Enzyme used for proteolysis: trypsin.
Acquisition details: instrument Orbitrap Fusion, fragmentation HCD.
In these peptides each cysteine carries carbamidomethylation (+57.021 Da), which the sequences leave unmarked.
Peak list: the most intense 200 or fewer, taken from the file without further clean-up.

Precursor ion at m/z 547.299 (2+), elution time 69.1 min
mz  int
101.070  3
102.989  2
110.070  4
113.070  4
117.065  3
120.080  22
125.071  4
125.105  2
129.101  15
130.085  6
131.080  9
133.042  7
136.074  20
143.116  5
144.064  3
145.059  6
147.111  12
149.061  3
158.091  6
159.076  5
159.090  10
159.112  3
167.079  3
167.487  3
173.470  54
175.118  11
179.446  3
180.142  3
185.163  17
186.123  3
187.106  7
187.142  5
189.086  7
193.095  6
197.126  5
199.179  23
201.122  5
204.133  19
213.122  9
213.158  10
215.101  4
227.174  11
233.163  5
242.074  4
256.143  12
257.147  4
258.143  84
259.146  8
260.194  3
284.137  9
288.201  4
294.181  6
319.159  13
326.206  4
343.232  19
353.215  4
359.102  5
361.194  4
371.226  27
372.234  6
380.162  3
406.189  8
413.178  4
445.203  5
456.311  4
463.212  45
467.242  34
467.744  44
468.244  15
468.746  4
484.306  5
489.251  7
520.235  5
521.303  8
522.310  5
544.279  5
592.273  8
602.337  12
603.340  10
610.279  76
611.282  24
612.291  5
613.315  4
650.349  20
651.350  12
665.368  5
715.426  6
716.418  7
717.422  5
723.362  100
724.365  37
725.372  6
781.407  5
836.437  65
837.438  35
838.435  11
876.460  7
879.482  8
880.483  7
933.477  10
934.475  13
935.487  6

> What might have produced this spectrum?
SGLILFGSDGK
Estimated probability: 99%

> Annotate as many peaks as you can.
  723.36 y7
  258.14 b3
  610.28 y6
  836.44 y8
  463.21 y5
  724.37 y7 13C
  837.44 y8 13C
  371.23 b4
  611.28 y6 13C
  199.18 LI-CO internal
  120.08 immonium F
  343.23 a4
  204.13 y2
  129.10 y1-H2O
  319.16 y3
  147.11 y1
  227.17 LI internal
  838.44 y8 13C2
  406.19 y4
  259.15 b3 13C
  592.27 y6-H2O
  187.11 y2-NH3
  145.06 b2
  130.09 y1-NH3
  725.37 y7 13C2
  445.20 y5-H2O
  612.29 y6 13C2
  484.31 b5
  353.22 b4-H2O
  456.31 a5
  186.12 y2-H2O
  117.07 a2

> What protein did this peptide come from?
formyltetrahydrofolate dehydrogenase (H4Q32_021830, A0ABQ8MRQ3), residues 316 to 326.

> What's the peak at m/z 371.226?
m/z 371.226 is identified as b4, representing the first 4 residues (SGLI), charge 1+.